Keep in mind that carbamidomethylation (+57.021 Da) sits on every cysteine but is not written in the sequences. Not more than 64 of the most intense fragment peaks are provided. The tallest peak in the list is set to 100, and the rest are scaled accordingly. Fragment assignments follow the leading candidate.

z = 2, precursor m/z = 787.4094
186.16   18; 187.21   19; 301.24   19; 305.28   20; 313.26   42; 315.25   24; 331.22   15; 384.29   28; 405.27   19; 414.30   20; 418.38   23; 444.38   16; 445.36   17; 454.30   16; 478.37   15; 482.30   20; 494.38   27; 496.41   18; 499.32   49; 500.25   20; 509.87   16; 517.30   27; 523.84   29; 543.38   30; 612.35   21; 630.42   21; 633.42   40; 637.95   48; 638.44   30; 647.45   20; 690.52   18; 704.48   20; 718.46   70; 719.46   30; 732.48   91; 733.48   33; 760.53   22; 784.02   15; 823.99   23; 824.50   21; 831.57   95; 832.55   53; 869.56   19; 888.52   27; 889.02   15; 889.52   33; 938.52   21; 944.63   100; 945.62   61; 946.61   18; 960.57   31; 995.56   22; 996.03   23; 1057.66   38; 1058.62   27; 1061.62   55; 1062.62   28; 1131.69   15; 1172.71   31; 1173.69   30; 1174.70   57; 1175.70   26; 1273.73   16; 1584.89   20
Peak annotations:
- 305.28: y3
- 418.38: y4
- 647.45: y6
- 718.46: y7
- 831.57: y8
- 944.63: y9
- 1057.66: y10
- 1172.71: y11
- 331.22: b3
- 517.30: b5
- 313.26: b3-H2O
- 384.29: b4-H2O
- 499.32: b5-H2O
- 612.35: b6-H2O
- 630.42: b6 or y6-NH3
- 719.46: y7 isotope
- 832.55: y8 isotope
- 945.62: y9 isotope
- 1058.62: y10 isotope
Suggested sequence: ESNADIIIANDIGTK (confidence 0.99)
Modifications: none
Molecular formula: C66H112N18O26
Theoretical neutral mass: 1572.7995 Da
Intensity explained: 40%
Bond coverage: 9 of 14
Protein match: Coenzyme A biosynthesis bifunctional protein CoaBC (coaBC, A9A2U0)
Species: Nitrosopumilus maritimus
Measured neutral mass: 1572.804 Da
Residues the ladder does not order: E1-N3, N10-D11, G13-K15

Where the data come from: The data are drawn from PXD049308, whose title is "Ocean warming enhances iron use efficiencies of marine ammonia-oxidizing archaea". The specimen is from Nitrosopumilus maritimus SCM1. The sample: strain: SCM1; material: whole cells; medium: trace metal clean medium with 1 mM ammonia. Proteins were digested with trypsin. The mass spectrometer was Orbitrap Fusion. Expect fragment mass errors of up to 0.5 m/z.